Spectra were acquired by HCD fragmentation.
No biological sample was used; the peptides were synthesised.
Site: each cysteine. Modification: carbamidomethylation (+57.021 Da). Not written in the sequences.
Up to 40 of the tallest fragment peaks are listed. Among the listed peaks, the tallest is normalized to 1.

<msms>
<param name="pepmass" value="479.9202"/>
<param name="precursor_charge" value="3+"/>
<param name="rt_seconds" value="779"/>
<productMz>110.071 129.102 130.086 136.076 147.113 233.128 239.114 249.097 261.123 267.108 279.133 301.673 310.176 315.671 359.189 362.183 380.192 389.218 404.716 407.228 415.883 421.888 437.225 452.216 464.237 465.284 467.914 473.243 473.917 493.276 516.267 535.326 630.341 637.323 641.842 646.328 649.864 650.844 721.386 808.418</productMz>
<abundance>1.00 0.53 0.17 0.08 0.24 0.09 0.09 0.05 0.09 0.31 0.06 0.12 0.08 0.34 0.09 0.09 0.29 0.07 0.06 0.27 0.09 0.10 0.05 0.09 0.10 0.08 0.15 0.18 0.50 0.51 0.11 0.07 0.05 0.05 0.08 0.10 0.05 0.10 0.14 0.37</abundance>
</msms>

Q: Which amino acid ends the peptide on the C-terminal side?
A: Lysine, i.e. K.

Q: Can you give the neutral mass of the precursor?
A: That works out to 1436.739 Da: (m/z − 1.00728) × 3.

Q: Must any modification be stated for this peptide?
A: No, none to report.

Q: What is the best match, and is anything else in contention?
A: HEIIHSGEKPYK
Conf.: confident, 99%

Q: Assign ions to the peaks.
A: imm H 110.071 | y1-H2O 129.102 | y1-NH3 130.086 | imm Y 136.076 | y1 147.113 | int. PY-CO 233.128 | a2 239.114 | b2-H2O 249.097 | int. PY 261.123 | b2 267.108 | y2 310.176 | b5++ 315.671 | b6++ 359.189 | b3-H2O 362.183 | b3 380.192 | y3-H2O 389.218 | y7++ 404.716 | y3 407.228 | b8++ 452.216 | y8-H2O++ 464.237 | a4 465.284 | y8++ 473.243 | parent-H2O+++ 473.917 | b4 493.276 | b9++ 516.267 | y4 535.326 | b5 630.341 | b11-H2O++ 637.323 | y11-H2O++ 641.842 | b11++ 646.328 | y11++ 650.844 | y6 721.386 | y7 808.418

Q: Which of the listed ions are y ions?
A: y1, y2, y3, y4, y6, y7, y8 and y11.

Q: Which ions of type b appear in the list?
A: b2, b3, b4, b5, b6, b8, b9 and b11.